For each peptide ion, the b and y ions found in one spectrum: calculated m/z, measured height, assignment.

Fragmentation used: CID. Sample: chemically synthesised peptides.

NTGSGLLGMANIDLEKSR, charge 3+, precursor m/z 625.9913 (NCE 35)
216.10	7	b2
262.15	1	y2
316.69	1	y5++
360.15	2	b4
390.25	1	y3
487.77	3	y8++
523.29	4	y9++
530.26	2	b6
588.81	4	y10++
617.32	23	y11++
643.34	1	b7
673.86	29	y12++
730.40	6	y13++
747.40	2	y6
758.91	22	y14++
802.43	20	y15++
831.40	100	b9
881.46	3	y17++

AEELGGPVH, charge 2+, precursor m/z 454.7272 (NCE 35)
156.08	5	y1
201.09	39	b2
330.13	29	b3
352.20	8	y3
354.69	11	y7++
409.22	31	y4
419.21	4	y8++
443.21	61	b4
466.24	100	y5
500.24	21	b5
557.26	4	b6
579.32	36	y6
708.37	53	y7
753.38	3	b8

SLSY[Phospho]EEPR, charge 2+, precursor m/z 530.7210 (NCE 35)
175.12	5	y1
201.12	16	b2
272.17	29	y2
288.16	4	b3
401.21	9	y3
430.66	87	y6++
487.20	7	y7++
660.23	4	b5
773.29	14	y5
789.27	13	b6
860.32	100	y6
886.32	2	b7

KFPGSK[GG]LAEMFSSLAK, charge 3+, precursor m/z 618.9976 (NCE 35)
218.15	4	y2
259.14	6	b5++
276.17	41	b2
326.69	6	y6++
331.23	4	y3
373.22	6	b3
380.21	3	b6++
392.21	5	y7++
418.27	13	y4
430.24	5	b4
436.75	21	b7++
456.73	6	y8++
472.27	29	b8++
492.25	6	y9++
505.30	47	y5
517.28	11	b5
536.79	43	b9++
548.79	10	y10++
602.31	52	b10++
652.37	82	y6
669.86	17	y11++
675.85	21	b11++
713.37	5	y12++
719.36	15	b12++
741.88	12	y13++
759.41	10	b6
762.88	6	b13++
783.41	59	y7
790.41	100	y14++
819.42	15	b14++
854.94	29	b15++
863.95	37	y15++
872.50	11	b7
912.45	61	y8
943.54	7	b8
983.49	32	y9
1072.58	2	b9
1096.57	5	y10

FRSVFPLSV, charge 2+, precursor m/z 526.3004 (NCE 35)
205.12	20	y2
304.18	1	b2
367.70	4	b6++
415.26	49	y4
424.24	7	b7++
467.76	100	b8++
490.28	7	b4
562.32	6	y5
637.35	53	b5
748.42	2	y7
847.48	47	b7
934.51	7	b8